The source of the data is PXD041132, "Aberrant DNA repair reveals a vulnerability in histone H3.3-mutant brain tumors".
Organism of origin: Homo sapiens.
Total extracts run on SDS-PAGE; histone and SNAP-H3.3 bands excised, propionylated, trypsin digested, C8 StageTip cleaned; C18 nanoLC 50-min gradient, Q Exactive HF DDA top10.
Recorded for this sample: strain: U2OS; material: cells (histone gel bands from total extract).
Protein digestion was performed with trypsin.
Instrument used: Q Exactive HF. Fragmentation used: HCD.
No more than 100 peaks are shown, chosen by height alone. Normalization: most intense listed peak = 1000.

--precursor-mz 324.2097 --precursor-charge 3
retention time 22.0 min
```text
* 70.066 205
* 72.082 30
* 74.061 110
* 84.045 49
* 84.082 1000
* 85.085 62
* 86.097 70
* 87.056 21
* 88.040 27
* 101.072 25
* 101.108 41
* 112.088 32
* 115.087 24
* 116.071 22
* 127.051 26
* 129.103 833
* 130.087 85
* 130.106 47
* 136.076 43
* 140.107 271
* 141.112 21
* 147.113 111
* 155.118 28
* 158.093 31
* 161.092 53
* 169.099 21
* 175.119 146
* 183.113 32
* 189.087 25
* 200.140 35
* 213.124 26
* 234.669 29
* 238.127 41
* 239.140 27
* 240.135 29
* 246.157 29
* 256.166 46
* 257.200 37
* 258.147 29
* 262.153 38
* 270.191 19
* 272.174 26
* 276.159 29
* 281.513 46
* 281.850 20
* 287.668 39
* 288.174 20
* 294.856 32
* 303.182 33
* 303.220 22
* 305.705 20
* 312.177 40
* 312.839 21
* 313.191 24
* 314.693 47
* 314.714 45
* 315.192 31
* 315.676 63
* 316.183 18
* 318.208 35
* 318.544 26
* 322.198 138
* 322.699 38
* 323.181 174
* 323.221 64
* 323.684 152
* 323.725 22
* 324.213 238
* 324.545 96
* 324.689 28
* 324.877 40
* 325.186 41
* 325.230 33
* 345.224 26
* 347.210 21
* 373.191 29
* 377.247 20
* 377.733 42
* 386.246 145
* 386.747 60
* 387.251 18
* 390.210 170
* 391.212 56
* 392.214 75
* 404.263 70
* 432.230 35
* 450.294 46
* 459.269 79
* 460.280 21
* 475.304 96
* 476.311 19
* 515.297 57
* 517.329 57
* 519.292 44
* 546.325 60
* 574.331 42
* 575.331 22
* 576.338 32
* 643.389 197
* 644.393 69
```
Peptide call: AKKPAATRK
ID confidence: firm, 99%
Close rivals: none
Formula: C42H79N15O11
Calculated mass: 969.6083 Da
Bond coverage: 6 of 8
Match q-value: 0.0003
Taxon: Homo sapiens
Measured neutral mass: 969.607 Da
Labelled peaks: 147.113 -> y1, 74.061 -> y1++, 404.263 -> y3, 475.304 -> y4, 643.389 -> y6, 322.198 -> y6++, 386.246 -> y7++, 450.294 -> y8++, 200.140 -> b2, 129.103 -> y1-H2O, 130.087 -> y1-NH3, 313.191 -> y6-H2O++, 377.733 -> y7-NH3++, 183.113 -> b2-NH3, 318.208 -> precursor-H2O+++, 324.213 -> precursor+++, 240.135 -> int. PAA, 70.066 -> imm P, 84.082 -> imm K-NH3, 101.108 -> imm K, 112.088 -> imm R-NH3, 85.085 -> imm K-NH3 iso1, 130.106 -> y1-H2O iso1, 318.544 -> precursor-H2O+++ iso1, 322.699 -> y6++ iso1, 324.545 -> precursor+++ iso1, 324.877 -> precursor+++ iso2, 386.747 -> y7++ iso1, 387.251 -> y7++ iso2, 476.311 -> y4 iso1, 644.393 -> y6 iso1